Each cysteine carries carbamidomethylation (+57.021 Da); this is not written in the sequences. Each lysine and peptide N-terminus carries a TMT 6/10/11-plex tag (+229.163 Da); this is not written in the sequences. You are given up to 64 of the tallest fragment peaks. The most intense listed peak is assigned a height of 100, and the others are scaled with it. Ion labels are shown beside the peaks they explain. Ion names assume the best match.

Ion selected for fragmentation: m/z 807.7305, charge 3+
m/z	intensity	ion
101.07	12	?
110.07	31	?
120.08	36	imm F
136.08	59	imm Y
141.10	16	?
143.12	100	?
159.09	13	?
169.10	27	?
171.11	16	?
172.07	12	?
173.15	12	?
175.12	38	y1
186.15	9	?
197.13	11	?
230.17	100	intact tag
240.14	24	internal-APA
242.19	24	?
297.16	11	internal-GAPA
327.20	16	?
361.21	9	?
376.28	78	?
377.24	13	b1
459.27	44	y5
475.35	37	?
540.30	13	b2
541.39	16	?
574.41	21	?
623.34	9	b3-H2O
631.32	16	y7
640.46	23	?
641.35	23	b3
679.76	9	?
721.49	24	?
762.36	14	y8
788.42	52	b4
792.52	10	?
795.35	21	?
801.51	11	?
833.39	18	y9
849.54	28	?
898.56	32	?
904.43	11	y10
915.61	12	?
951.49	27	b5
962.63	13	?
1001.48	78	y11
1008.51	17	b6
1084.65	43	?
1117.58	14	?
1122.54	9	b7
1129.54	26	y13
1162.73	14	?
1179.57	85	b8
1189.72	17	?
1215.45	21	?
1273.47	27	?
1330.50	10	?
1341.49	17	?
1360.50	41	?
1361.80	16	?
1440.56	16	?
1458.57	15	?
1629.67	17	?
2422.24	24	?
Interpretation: FYTFYGNGLGAPAAMGDAGVGR (confident)
Mods: only the fixed ones; Formula: C107[13C]4H162N27[15N]O31S; Calculated mass: 2420.1786 Da; Share of listed intensity explained: 44%; Cleavages seen: 16 of 21; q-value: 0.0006; Protein: ABC-type transporter, periplasmic component: HAAT family (H16_A1043, Q0KCT6); Location: 262-283; Observed mass: 2420.170 Da; Stretches of unproven order: G10-A11, G16-D17, A18-G21

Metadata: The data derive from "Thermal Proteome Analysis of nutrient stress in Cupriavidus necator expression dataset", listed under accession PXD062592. The sample was prepared from Cupriavidus necator H16. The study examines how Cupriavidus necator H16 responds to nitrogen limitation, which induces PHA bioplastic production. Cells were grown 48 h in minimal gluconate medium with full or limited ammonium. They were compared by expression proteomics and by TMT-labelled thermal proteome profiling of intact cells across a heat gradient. Experimental condition: strain: H16; material: cells. The protein sample was treated with trypsin for digestion. Measurements were performed with Q Exactive as the instrument. Multiply charged fragments may be listed at their singly charged m/z, since the data were charge-deconvoluted.